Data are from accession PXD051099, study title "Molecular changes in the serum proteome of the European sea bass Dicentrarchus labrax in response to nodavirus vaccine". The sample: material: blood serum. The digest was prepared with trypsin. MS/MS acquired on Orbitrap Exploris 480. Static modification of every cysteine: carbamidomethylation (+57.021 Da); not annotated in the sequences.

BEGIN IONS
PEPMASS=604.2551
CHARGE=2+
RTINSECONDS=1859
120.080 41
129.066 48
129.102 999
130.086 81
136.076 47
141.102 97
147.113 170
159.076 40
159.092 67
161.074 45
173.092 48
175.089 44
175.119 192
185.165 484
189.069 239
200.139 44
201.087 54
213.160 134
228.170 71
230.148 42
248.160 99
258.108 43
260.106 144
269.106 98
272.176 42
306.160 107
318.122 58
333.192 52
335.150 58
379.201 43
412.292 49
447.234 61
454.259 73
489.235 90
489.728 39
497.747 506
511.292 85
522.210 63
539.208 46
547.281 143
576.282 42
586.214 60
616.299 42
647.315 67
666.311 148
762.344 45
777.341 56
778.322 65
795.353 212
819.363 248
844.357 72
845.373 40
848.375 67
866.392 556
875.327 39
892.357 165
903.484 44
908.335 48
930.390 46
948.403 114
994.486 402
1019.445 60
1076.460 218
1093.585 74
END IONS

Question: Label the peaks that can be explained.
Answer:
147.113 → y1 +K
333.192 → y2 +W
447.234 → y3 +N
576.282 → y4 +E
647.315 → y5 +A
762.344 → y6 +D
819.363 → y7 +G
948.403 → y8 +E
1019.445 → y9 +A
1076.460 → y10 +G
189.069 → b2 +MG
260.106 → b3 +A
875.327 → b9
129.102 → y1-H2O
130.086 → y1-NH3
930.390 → y8-H2O
161.074 → a2
258.108 → internal GAE
159.092 → immonium W

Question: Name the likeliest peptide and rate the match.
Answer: MGAEGDAENWK
Posterior probability: 0.99

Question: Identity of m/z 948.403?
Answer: The ion y8 accounts for m/z 948.403: the last 8 residues (EGDAENWK), charge 1+.

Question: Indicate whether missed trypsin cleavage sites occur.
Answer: Count: 0.

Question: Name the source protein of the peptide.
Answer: L-lactate dehydrogenase (ldha, A0A8C4EFY2), residues 226 to 236.